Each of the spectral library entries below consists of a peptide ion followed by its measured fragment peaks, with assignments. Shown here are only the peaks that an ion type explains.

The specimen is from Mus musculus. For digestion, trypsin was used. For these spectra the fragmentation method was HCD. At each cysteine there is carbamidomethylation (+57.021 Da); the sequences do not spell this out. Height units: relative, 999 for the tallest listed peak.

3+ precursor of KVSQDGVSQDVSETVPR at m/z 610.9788
pic 175.1191 / 510 (y1); pic 186.1242 / 194 (y3 2+); pic 228.1338 / 155 (y4-NH3 2+); pic 272.1720 / 267 (y2);
pic 331.1243 / 159 (int. SQD); pic 472.2876 / 276 (y4); pic 558.2802 / 164 (b5); pic 601.3354 / 234 (y5);
pic 615.3109 / 217 (b6); pic 688.3631 / 999 (y6); pic 714.3757 / 288 (b7); pic 787.4294 / 248 (y7);
pic 902.4626 / 239 (y8); pic 1044.5004 / 324 (b10)
Confidence: 0.99